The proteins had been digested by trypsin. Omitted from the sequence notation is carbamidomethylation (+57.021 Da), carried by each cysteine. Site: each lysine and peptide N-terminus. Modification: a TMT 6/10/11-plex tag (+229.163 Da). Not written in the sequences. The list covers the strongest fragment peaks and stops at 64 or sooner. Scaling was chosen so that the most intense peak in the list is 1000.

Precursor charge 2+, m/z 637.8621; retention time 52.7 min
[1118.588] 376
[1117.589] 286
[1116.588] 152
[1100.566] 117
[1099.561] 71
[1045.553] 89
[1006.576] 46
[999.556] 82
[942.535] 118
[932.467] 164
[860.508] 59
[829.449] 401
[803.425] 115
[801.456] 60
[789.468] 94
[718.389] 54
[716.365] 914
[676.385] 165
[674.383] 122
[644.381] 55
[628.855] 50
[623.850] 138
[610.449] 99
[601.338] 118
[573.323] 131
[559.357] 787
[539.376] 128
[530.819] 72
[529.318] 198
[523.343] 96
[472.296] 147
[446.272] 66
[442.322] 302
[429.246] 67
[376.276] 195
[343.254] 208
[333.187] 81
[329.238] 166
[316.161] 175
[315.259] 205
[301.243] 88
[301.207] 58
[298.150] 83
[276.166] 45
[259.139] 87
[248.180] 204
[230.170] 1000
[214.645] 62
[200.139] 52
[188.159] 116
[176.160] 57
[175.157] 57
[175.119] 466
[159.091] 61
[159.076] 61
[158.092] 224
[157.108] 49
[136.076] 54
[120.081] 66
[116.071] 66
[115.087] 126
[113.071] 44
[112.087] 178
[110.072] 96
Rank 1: IEEDLLGTR
Probability correct: 0.99
Calculated mass: 1273.7081 Da
Precursor error: +1.2 ppm
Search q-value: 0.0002
Ions assigned: {"cleaved tag": 230.170, "b4": 716.365, "y5": 559.357, "y1": 175.119, "b5": 829.449, "y1-17": 158.092, "b1": 343.254, "a1": 315.259, "imm(R-17)": 112.087, "y3-17": 316.161, "y8": 932.467, "b2": 472.296, "y6": 674.383, "b6": 942.535, "b3": 601.338, "y7": 803.425, "y2-17": 259.139, "b7": 999.556, "y3": 333.187, "y4-17": 429.246, "y4": 446.272, "internal GT": 159.076, "a5": 801.456, "parent-18^2+": 628.855, "y1-18": 157.108, "y2": 276.166}